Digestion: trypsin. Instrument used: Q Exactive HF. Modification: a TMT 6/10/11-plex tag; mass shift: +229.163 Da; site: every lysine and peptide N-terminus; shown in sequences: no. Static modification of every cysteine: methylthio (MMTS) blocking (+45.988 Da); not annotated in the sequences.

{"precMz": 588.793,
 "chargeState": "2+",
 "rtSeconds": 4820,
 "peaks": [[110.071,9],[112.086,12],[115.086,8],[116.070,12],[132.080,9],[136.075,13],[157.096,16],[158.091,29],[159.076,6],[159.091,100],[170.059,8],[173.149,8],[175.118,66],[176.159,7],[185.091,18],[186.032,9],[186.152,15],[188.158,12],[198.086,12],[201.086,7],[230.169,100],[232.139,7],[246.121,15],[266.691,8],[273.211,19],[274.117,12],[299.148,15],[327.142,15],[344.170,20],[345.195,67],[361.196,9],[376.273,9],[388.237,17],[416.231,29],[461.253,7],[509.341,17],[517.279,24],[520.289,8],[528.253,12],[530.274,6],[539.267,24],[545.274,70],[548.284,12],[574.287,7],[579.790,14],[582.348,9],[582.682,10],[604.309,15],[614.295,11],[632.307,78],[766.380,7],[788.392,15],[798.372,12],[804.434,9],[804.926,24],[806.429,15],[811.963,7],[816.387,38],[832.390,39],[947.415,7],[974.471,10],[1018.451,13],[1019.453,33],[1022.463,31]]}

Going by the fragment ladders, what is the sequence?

Neutral mass 1175.571 Da (precursor m/z 588.793, 2+).

With water plus a proton (19.018) as the starting point, the y ladder from the C-terminus reads:
y1 175.118: +156.100 = R
y2 361.196: +186.078 = W
y 832.390: +471.194 = a stretch of undetermined residues
Delta (MH+ - last y): 344.19 = D with the terminal +229.16

From a start of one proton (1.007), the b ions read from the N-terminal end:
b1 345.195: +344.188 = D with the terminal +229.16
b2 416.231: +71.036 = A
b3 545.274: +129.043 = E
b4 632.307: +87.033 = S
b6 816.387: +184.080 = a gap that may be P + S (this step gives no order)
Last b -> MH+ - H2O (whole peptide): 342.18 = a gap that may be R + W (this step gives no order)

From these steps alone: DAES{184.080}WR.

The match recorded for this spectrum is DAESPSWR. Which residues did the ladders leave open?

184.080 Da is PS, whose residues add up to 184.085.
The whole peptide comes to 1175.577 Da, against 1175.571 measured.

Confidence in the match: very high, 99%
Peak labels: 112.086 -> R-NH3 immonium | 157.096 -> internal-SP-CO | 158.091 -> y1-NH3 | 159.091 -> W immonium | 175.118 -> y1 | 185.091 -> internal-SP | 201.086 -> internal-AE | 230.169 -> cleaved tag | 246.121 -> internal-SW-CO | 274.117 -> internal-SW | 344.170 -> y2-NH3 | 345.195 -> b1 | 361.196 -> y2 | 388.237 -> a2 | 416.231 -> b2 | 517.279 -> a3 | 528.253 -> y4-NH3 | 545.274 -> b3 | 579.790 -> precursor-H2O²⁺ | 604.309 -> a4 | 614.295 -> b4-H2O | 632.307 -> b4 | 788.392 -> a6 | 798.372 -> b6-H2O | 816.387 -> b6 | 832.390 -> y7